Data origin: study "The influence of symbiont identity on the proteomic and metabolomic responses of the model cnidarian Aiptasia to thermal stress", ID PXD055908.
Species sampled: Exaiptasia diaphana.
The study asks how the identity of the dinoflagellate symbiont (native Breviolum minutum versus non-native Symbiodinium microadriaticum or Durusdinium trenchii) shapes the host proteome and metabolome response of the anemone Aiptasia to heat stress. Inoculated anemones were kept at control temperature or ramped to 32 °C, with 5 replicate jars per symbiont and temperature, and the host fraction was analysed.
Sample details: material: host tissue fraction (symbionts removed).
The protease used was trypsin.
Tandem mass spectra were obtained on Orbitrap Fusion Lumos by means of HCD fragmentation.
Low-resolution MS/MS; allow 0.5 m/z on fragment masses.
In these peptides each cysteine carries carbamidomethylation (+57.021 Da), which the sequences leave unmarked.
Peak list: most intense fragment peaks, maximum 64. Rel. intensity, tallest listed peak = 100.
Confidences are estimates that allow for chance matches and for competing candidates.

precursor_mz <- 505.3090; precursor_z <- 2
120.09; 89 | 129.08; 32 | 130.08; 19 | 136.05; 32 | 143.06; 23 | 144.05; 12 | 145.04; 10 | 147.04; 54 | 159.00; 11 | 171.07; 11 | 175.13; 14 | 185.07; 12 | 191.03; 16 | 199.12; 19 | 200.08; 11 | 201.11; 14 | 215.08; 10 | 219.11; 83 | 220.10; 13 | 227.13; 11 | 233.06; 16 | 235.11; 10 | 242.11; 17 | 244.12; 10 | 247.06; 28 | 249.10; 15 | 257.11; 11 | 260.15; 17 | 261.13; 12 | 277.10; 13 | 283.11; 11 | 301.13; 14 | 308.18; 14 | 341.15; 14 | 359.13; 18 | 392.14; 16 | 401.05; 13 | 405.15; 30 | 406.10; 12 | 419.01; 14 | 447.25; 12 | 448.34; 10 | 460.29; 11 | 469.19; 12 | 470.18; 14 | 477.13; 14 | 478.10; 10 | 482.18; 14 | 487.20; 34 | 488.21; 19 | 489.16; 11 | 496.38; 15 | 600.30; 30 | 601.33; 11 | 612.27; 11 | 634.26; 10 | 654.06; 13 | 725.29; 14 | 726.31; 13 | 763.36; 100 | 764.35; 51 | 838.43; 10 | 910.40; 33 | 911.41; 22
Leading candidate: VFYIQVLK
How sure: 0.99
Modified residues: none; Chemical formula: C51H80N10O11; Theoretical neutral mass: 1008.6008 Da; Precursor mass error: +2.6 ppm; Bonds covered: 7 of 7; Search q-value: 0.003; Protein: FERM domain-containing protein (A0A913XEA2); Residues: 252-259; Observed mass: 1008.603 Da; Residues the ladder does not order: none
Matched peaks:
120.09; 89 <imm. F> | 129.08; 32 <y1-H2O+> | 130.08; 19 <n/a> | 136.05; 32 <imm. Y> | 143.06; 23 <n/a> | 144.05; 12 <n/a> | 145.04; 10 <n/a> | 147.04; 54 <y1+> | 159.00; 11 <n/a> | 171.07; 11 <n/a> | 175.13; 14 <n/a> | 185.07; 12 <n/a> | 191.03; 16 <n/a> | 199.12; 19 <n/a> | 200.08; 11 <n/a> | 201.11; 14 <n/a> | 215.08; 10 <n/a> | 219.11; 83 <a2+> | 220.10; 13 <n/a> | 227.13; 11 <n/a> | 233.06; 16 <n/a> | 235.11; 10 <n/a> | 242.11; 17 <y2-H2O+> | 244.12; 10 <y4++> | 247.06; 28 <b2+> | 249.10; 15 <n/a> | 257.11; 11 <n/a> | 260.15; 17 <y2+> | 261.13; 12 <n/a> | 277.10; 13 <n/a> | 283.11; 11 <n/a> | 301.13; 14 <n/a> | 308.18; 14 <n/a> | 341.15; 14 <y3-H2O+> | 359.13; 18 <y3+> | 392.14; 16 <b3-H2O+> | 401.05; 13 <n/a> | 405.15; 30 <n/a> | 406.10; 12 <n/a> | 419.01; 14 <n/a> | 447.25; 12 <n/a> | 448.34; 10 <n/a> | 460.29; 11 <n/a> | 469.19; 12 <n/a> | 470.18; 14 <y4-NH3+> | 477.13; 14 <n/a> | 478.10; 10 <n/a> | 482.18; 14 <n/a> | 487.20; 34 <y4+> | 488.21; 19 <n/a> | 489.16; 11 <n/a> | 496.38; 15 <prec-H2O++> | 600.30; 30 <y5+> | 601.33; 11 <y5+ iso1> | 612.27; 11 <n/a> | 634.26; 10 <b5-NH3+> | 654.06; 13 <n/a> | 725.29; 14 <n/a> | 726.31; 13 <n/a> | 763.36; 100 <y6+> | 764.35; 51 <y6+ iso1> | 838.43; 10 <n/a> | 910.40; 33 <y7+> | 911.41; 22 <y7+ iso1>